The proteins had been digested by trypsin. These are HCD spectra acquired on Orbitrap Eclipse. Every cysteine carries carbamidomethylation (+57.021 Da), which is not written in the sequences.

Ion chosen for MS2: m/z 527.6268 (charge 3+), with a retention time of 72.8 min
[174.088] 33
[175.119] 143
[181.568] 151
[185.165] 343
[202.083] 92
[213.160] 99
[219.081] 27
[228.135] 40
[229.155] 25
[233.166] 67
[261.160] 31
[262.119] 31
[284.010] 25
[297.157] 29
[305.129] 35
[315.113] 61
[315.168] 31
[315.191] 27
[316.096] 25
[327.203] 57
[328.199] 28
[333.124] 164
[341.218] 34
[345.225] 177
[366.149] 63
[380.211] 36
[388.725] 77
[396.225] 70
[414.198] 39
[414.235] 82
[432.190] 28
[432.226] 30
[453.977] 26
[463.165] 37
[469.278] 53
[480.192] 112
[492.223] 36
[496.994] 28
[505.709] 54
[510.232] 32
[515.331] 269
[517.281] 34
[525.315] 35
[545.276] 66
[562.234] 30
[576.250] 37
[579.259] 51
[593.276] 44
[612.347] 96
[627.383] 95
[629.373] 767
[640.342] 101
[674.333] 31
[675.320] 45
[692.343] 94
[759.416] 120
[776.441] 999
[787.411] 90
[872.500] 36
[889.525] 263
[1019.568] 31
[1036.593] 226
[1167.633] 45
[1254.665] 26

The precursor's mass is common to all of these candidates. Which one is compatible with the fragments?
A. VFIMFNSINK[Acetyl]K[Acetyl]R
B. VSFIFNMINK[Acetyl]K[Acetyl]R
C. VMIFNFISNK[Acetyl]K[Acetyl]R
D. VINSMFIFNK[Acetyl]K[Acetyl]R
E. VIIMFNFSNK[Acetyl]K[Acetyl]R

Best fit: D
Matches among the b and y ions: 5 for A, 5 for B, 5 for C, 16 for D and 6 for E.

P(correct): 90%
What each peak is: 175.119: y1, 345.225: y2, 515.331: y3, 629.373: y4, 315.191: y4++, 776.441: y5, 388.725: y5++, 889.525: y6, 1036.593: y7, 1167.633: y8, 1254.665: y9, 213.160: b2, 327.203: b3, 414.235: b4, 545.276: b5, 692.343: b6, 328.199: y2-NH3, 612.347: y4-NH3, 759.416: y5-NH3, 380.211: y5-NH3++, 872.500: y6-NH3, 1019.568: y7-NH3, 396.225: b4-H2O, 674.333: b6-H2O, 675.320: b6-NH3, 787.411: b7-H2O, 185.165: a2, 517.281: a5, 174.088: NS-CO internal, 202.083: NS internal, 219.081: SM internal, 228.135: IN internal, 233.166: FI-CO internal, 261.160: FI internal, 262.119: FN internal, 297.157: INS-H2O internal, 315.113: NSM-H2O internal, 315.168: INS internal, 333.124: NSM internal, 341.218: K[Acetyl]K[Acetyl] internal, 366.149: SMF internal, 432.226: FNK[Acetyl] internal, 480.192: NSMF internal